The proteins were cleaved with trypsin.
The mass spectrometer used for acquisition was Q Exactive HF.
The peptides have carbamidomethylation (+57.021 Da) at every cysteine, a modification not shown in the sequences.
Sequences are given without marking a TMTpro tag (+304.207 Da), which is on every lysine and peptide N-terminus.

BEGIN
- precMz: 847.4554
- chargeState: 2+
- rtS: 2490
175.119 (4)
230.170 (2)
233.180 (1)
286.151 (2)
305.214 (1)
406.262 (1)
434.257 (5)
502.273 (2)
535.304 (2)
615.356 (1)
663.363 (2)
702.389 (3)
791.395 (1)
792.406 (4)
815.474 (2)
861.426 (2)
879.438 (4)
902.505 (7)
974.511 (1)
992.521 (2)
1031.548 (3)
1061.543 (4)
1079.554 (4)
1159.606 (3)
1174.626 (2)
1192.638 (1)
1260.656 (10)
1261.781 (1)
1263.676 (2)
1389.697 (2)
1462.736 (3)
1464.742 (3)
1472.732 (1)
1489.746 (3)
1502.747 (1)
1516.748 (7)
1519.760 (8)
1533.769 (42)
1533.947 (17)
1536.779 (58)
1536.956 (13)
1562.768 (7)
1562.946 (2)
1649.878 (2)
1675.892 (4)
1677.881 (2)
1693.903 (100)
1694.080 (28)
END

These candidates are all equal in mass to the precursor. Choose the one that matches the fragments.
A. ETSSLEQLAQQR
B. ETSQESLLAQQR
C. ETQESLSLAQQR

Result: C, ETQESLSLAQQR. Matching the b and y ions to the spectrum gives 10 for A, 12 for B and 18 for C.

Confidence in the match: confident, 99%
Fragment ions: y(1)+ = 175.119 | y(4)+ = 502.273 | y(5)+ = 615.356 | y(6)+ = 702.389 | y(7)+ = 815.474 | y(8)+ = 902.505 | y(9)+ = 1031.548 | y(10)+ = 1159.606 | y(11)+ = 1260.656 | b(1)+ = 434.257 | b(2)+ = 535.304 | b(3)+ = 663.363 | b(4)+ = 792.406 | b(5)+ = 879.438 | b(6)+ = 992.521 | b(7)+ = 1079.554 | b(8)+ = 1192.638 | b(9)+ = 1263.676 | y(2)-NH3+ = 286.151 | b(5)-H2O+ = 861.426 | b(6)-H2O+ = 974.511 | b(7)-H2O+ = 1061.543 | b(8)-H2O+ = 1174.626 | a(1)+ = 406.262 | parent+ = 1693.903 | intact tag = 305.214